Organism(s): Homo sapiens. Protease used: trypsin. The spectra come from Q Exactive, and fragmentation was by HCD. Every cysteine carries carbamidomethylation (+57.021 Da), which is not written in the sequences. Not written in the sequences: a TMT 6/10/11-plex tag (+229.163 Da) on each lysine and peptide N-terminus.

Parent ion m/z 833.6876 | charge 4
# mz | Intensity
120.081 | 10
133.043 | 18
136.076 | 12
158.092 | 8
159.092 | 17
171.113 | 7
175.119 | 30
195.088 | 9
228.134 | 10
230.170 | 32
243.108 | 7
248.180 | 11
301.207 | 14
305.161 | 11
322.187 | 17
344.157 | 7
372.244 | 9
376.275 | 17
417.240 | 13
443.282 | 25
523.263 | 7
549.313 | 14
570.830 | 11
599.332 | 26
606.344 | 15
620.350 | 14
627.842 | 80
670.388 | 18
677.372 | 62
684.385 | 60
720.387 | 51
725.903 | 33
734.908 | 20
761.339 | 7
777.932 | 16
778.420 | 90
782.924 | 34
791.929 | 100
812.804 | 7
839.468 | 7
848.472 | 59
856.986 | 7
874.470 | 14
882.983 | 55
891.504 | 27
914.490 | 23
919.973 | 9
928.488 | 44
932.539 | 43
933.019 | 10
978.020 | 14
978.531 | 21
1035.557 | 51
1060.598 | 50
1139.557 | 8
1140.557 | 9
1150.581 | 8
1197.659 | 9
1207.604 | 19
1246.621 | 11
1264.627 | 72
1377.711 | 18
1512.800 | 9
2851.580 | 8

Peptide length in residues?
A total of 30 residues.

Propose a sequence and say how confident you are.
AAAYNLVQHGITNLCVIGGDGSLTGANIFR
Certainty: 99%
Other possibilities: n/a

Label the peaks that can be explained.
175.12 → y(1)
322.19 → y(2)
549.31 → y(4)
620.35 → y(5)
677.37 → y(6)
778.42 → y(7)
891.50 → y(8)
978.53 → y(9)
1035.56 → y(10)
1150.58 → y(11)
1207.60 → y(12)
1264.63 → y(13)
1377.71 → y(14)
301.21 → b(1)
372.24 → b(2)
443.28 → b(3)
606.34 → b(4)
720.39 → b(5)
932.54 → b(7)
1060.60 → b(8)
1197.66 → b(9)
599.33 → b(9)++
627.84 → b(10)++
684.39 → b(11)++
734.91 → b(12)++
791.93 → b(13)++
848.47 → b(14)++
928.49 → b(15)++
978.02 → b(16)++
158.09 → y(1)-NH3
305.16 → y(2)-NH3
874.47 → y(8)-NH3
1246.62 → y(13)-H2O
725.90 → b(12)-H2O++
782.92 → b(13)-H2O++
839.47 → b(14)-H2O++
919.97 → b(15)-NH3++
171.11 → GI internal
195.09 → HG internal
228.13 → NL internal
243.11 → GAN internal
344.16 → TGAN internal
120.08 → F immonium
133.04 → C(cam) immonium
136.08 → Y immonium
230.17 → intact tag

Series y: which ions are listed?
y1, y2, y4, y5, y6, y7, y8, y9, y10, y11, y12, y13 and y14.

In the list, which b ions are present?
b1, b2, b3, b4, b5, b7, b8, b9, b10, b11, b12, b13, b14, b15 and b16.